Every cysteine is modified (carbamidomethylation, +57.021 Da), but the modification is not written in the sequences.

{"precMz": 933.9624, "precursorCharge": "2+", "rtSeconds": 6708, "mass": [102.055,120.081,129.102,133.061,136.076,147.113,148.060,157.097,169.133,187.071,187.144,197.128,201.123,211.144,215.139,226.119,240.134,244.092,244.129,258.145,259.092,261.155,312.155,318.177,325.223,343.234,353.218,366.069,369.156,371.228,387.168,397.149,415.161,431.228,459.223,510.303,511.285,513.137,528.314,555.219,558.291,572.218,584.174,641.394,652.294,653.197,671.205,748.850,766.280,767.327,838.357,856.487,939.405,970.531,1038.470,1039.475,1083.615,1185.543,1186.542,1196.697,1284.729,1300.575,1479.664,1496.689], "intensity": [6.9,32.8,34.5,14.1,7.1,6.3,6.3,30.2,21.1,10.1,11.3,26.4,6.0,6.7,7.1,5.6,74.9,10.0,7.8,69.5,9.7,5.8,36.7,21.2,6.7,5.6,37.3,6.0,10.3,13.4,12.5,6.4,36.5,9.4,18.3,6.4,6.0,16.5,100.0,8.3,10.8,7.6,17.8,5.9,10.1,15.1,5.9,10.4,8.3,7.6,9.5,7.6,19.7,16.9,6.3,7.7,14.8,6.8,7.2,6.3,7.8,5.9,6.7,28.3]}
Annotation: [(133.061, "y1"), (652.294, "y5"), (767.327, "y6"), (838.357, "y7"), (939.405, "y8"), (1038.470, "y9"), (1185.543, "y10"), (1300.575, "y11"), (1496.689, "y13"), (748.850, "y13++"), (157.097, "b1"), (258.145, "b2"), (371.228, "b3"), (244.092, "y2-H2O"), (1479.664, "y13-NH3"), (240.134, "b2-H2O"), (353.218, "b3-H2O"), (129.102, "a1"), (343.234, "a3"), (169.133, "internal PV-CO"), (187.071, "internal AD"), (187.144, "internal TL-CO"), (197.128, "internal PV"), (201.123, "internal VT"), (211.144, "internal LP"), (215.139, "internal TL"), (244.129, "internal DK"), (312.155, "internal PVD"), (459.223, "internal PVDF"), (558.291, "internal PVDFV"), (102.055, "imm E"), (120.081, "imm F"), (1039.475, "y9 isotope"), (1186.542, "y10 isotope")]
Best match: [+43.0058]-ITLPVDFVTADKFDEN - 99%
PTMs: carbamylation on the N-terminus
Chemical formula: C84H127N19O29
Share of listed intensity explained: 61%
Bonds covered: 11 of 15
Taxon: Homo sapiens
Neutral mass: 1865.910 Da

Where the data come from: Species: Homo sapiens. Metastatic castration resistant prostate cancer tissues obtained at rapid autopsy were profiled by phosphoproteomics and integrated with mutational and transcriptomic data to infer activated kinases and signaling networks per patient. Patient pathway profiles were compared with prostate cancer cell lines such as 22Rv1. Conditions of this sample: method: Q Exactive. Fragmentation method: HCD.